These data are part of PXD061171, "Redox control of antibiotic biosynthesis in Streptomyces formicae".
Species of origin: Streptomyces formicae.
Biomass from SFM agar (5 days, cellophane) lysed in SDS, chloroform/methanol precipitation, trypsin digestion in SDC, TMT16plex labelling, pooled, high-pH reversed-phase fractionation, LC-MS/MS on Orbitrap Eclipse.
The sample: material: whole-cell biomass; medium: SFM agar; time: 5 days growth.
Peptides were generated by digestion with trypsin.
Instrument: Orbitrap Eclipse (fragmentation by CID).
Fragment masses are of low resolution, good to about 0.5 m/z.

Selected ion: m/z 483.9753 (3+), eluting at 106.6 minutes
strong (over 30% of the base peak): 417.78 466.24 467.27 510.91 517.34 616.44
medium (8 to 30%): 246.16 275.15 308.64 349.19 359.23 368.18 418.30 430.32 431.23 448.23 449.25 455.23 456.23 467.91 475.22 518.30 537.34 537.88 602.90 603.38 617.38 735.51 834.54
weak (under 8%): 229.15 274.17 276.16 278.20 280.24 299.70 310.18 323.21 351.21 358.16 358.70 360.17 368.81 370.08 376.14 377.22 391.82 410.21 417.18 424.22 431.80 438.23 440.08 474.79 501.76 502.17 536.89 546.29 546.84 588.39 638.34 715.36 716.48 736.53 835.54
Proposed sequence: [TMTpro]-IGLFVVSALAR - 99%
Calculated mass: 1448.9040 Da; Error: +0.1 ppm; Matched intensity: 62%; Neutral mass: 1448.904 Da; Order not shown by the fragments: A10-R11
Marked peaks:
229.15  y2-NH3
246.16  y2
308.64  y6(2+)
349.19  y7-H2O(2+)
359.23  y3
360.17  y3 isotope
417.78  b5(2+)
418.30  b1
430.32  y4
431.80  y8(2+)
467.27  b6(2+)
475.22  b2
510.91  b7(2+)
517.34  y5
518.30  y5 isotope
537.34  b8-H2O(2+)
588.39  b3
602.90  b9(2+)
616.44  y6
617.38  y6 isotope
715.36  y7
735.51  b4
736.53  b4 isotope
834.54  b5
835.54  b5 isotope